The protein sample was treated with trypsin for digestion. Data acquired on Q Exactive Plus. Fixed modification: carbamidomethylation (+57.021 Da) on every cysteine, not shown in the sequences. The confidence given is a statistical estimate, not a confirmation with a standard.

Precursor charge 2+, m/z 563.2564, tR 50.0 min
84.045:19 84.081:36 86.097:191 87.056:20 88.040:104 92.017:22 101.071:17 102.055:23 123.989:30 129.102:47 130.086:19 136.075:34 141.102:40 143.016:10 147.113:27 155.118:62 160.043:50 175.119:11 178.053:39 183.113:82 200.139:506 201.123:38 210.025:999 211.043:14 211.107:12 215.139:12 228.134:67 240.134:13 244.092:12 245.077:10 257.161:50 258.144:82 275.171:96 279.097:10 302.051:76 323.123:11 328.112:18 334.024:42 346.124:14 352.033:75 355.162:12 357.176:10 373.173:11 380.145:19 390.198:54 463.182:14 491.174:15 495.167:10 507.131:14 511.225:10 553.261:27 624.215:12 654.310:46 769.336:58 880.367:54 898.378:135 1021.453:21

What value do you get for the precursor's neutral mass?
Subtract 1.00728 from the m/z and multiply the result by 2: 1124.498 Da.

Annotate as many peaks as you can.
  84.045 immonium E-H2O
  84.081 immonium K-NH3
  86.097 immonium L/I
  87.056 a_1
  88.040 immonium D
  101.071 immonium Q
  102.055 immonium E
  129.102 y_1-H2O
  130.086 y_1-NH3
  136.075 immonium Y
  147.113 y_1
  200.139 a_2
  211.107 b_2-NH3
  228.134 b_2
  244.092 int DQ
  245.077 int ED
  257.161 y_2-H2O
  258.144 y_2-NH3
  275.171 y_2
  279.097 int YD
  328.112 int EDT-H2O
  346.124 int EDT
  357.176 b_3
  373.173 y_3-NH3
  380.145 int DTY
  390.198 y_3
  553.261 y_4
  654.310 y_5
  769.336 y_6
  880.367 y_7-H2O
  898.378 y_7

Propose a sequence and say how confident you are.
NIEDTYDQK
Estimated confidence: very strong, 99%
Could also be: n/a

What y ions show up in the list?
y1, y2, y3, y4, y5, y6 and y7.

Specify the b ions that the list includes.
b2 and b3.